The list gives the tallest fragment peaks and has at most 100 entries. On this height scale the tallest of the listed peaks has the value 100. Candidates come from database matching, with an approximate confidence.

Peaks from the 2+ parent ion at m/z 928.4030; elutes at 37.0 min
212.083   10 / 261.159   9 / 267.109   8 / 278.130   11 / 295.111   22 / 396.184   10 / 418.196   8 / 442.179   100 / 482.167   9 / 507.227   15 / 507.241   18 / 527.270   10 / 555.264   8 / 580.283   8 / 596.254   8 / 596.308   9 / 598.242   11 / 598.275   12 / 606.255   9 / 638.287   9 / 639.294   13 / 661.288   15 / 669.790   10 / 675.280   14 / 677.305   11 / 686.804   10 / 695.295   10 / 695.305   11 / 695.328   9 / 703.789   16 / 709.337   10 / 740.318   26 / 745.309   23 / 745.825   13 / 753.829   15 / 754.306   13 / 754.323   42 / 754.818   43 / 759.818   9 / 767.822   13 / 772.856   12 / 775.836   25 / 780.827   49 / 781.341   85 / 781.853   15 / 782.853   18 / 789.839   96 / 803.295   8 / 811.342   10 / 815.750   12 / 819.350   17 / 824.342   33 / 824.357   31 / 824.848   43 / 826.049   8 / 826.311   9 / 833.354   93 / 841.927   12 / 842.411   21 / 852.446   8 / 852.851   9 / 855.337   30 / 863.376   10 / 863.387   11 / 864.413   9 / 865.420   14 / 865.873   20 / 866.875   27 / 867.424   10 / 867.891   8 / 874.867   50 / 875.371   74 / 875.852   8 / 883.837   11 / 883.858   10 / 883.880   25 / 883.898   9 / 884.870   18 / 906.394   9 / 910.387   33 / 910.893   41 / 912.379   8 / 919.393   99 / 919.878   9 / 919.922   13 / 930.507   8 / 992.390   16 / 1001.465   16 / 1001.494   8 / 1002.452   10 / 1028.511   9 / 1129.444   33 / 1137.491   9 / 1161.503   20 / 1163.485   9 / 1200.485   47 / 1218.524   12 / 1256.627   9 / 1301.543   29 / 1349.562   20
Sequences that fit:
1. MYFLTAHHC[Carbamidomethyl]GMGTASTA (0.99)
PTMs: carbamidomethylation on C9
Calculated monoisotopic mass: 1854.7851 Da
Precursor mass error: +3.4 ppm
Matched intensity: 61%
Cleavages seen: 15 of 16
Species: Achromobacter lyticus
Measured neutral mass: 1854.791 Da
Cleavage: one end was not made by the enzyme
Stretches of unproven order: M1-Y2
Labelled peaks:
int FL	261.16
y3	278.13
b2	295.11
b3	442.18
y6	507.24
a4	527.27
b4	555.26
y7	638.29
b11^2	675.28
y8-H2O	677.31
y8	695.31
b12^2	703.79
b6-H2O	709.34
b13-H2O^2	745.31
b13^2	754.32
b13^2 isotope	754.82
b14-H2O^2	780.83
y15^2	781.34
b14^2	789.84
b15-H2O^2	824.34
b15-H2O^2 isotope	824.85
b15^2	833.35
y9	855.34
b7	864.41
b16-H2O^2	874.87
b16-H2O^2 isotope	875.37
b16^2	883.88
parent-H2O^2	919.39
parent-NH3^2	919.88
y10	992.39
b8	1001.47
y11	1129.44
b9	1161.50
y12	1200.49
b10	1218.52
y13	1301.54
b11	1349.56

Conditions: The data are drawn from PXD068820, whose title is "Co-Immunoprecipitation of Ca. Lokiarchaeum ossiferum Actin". The sample was obtained from Candidatus Lokiarchaeum ossiferum. The sample: material: formaldehyde-crosslinked cell lysate; treatment: IgG beads (control); extract: immunoprecipitation, on-bead digest. The proteins had been digested by trypsin. Instrument used: timsTOF HT.